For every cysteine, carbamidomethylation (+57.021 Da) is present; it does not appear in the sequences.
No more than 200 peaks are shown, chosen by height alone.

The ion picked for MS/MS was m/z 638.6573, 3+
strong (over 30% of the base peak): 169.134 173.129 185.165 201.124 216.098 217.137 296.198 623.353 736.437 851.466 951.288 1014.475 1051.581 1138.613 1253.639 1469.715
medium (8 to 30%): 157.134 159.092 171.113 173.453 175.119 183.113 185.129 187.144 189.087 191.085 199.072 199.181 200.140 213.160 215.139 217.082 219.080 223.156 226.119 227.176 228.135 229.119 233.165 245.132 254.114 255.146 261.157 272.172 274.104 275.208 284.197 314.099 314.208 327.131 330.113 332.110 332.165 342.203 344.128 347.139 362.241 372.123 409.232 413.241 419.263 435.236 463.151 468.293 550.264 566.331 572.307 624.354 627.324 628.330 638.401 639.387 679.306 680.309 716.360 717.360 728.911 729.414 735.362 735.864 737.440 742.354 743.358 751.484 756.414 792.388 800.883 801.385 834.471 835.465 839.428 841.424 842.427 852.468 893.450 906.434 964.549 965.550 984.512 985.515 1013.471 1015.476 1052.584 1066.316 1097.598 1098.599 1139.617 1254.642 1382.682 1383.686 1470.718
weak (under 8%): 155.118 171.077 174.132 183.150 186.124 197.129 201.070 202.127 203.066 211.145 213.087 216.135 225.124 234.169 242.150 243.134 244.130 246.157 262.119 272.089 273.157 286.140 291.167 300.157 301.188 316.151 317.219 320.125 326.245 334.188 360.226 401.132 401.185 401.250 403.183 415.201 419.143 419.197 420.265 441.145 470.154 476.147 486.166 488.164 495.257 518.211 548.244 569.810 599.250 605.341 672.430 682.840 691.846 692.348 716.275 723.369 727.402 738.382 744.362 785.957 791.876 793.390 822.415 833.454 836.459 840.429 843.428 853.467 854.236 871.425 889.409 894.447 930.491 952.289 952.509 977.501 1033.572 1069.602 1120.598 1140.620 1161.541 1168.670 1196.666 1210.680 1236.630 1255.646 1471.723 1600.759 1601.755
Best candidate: ISLMSEDSSLDIGFGSKK - firm, 99%
Mods: none; Elemental formula: C82H136N20O30S; Calculated mass: 1912.9452 Da; Error: +2.5 ppm; Source protein: FAD dependent oxidoreductase (fixC, D5REM2); Location: 77-94; Protein's organism: Fusobacterium nucleatum; Precursor neutral mass: 1912.950 Da; Order not fixed by the main ion series: I1-S2
Peaks accounted for: a2 (173.129); a2 iso1 (174.132); b2-H2O (183.113); b2 (201.124); b2 iso1 (202.127); internal-GSK-H2O (255.146); internal-GFG (262.119); internal-GSK (273.157); y2 (275.208); internal-DIG (286.140); b3-H2O (296.198); internal-SED-H2O (314.099); b3 (314.208); internal-SLD (316.151); internal-SED (332.110); internal-SLM (332.165); internal-LDI (342.203); y3 (362.241); y4-H2O (401.250); internal-DSSL (403.183); internal-SEDS (419.143); internal-SLMS (419.197); y4 (419.263); y4 iso1 (420.265); internal-MSED (463.151); y5 (566.331); y11 2+ (569.810); y6-H2O (605.341); y6 (623.353); y6 iso1 (624.354); y12 2+ (627.324); y13-H2O 2+ (682.840); y13 2+ (691.846); y13 2+ iso1 (692.348); y14 2+ (735.362); y14 2+ iso1 (735.864); y7 (736.437); y7 iso1 (737.440); y15-H2O 2+ (791.876); y15 2+ (800.883); y15 2+ iso1 (801.385); y8-H2O (833.454); y8 (851.466); y8 iso1 (852.468); y8 iso2 (853.467); y9 (964.549); y9 iso1 (965.550); y10-H2O (1033.572); y10 (1051.581); y10 iso1 (1052.584); y11-H2O (1120.598); y11 (1138.613); y11 iso1 (1139.617); y11 iso2 (1140.620); y12 (1253.639); y12 iso1 (1254.642); y12 iso2 (1255.646); y13 (1382.682); y13 iso1 (1383.686); y14 (1469.715); y14 iso1 (1470.718); y14 iso2 (1471.723); y15 (1600.759); y15 iso1 (1601.755)

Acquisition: Sample from Fusobacterium nucleatum subsp. nucleatum ATCC 23726. Conditions of this sample: strain: ATCC 23726; material: cells; genome: NZ_CP028109.1. Enzyme used for proteolysis: trypsin. Fragmentation was carried out by HCD, with Orbitrap Fusion as the instrument.